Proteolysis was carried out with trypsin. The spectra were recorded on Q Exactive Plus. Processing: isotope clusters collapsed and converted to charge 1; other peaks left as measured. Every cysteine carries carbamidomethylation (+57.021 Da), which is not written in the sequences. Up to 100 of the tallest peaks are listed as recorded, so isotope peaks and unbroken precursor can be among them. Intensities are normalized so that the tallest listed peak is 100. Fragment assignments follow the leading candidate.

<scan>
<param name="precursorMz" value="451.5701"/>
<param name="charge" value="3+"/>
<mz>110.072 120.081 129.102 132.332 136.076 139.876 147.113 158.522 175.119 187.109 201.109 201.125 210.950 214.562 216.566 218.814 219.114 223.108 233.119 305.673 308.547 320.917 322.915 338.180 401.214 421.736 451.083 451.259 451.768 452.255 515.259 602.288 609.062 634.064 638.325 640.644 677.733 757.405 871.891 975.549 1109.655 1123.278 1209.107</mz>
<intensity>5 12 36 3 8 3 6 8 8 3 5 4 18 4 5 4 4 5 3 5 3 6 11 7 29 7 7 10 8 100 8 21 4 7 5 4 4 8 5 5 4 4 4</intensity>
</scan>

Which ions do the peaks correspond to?
175.12,y1 +R
401.21,y3 +PE
201.11,y3(2+)
515.26,y4 +N
602.29,y5 +S
638.33,b5
120.08,immonium F
136.08,immonium Y

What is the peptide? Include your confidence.
YKQFALSNPER
Est. probability: 99%

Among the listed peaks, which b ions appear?
b5.

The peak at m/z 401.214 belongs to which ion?
m/z 401.214 corresponds to y3, i.e. the last 3 residues (PER), charge 1+.

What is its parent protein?
N-acetylmuramoyl-L-alanine amidase AmiC (amiC, P63883), residues 60 to 70.

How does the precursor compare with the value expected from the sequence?
The m/z should be 451.5701 in theory, so the error is 0.0 ppm.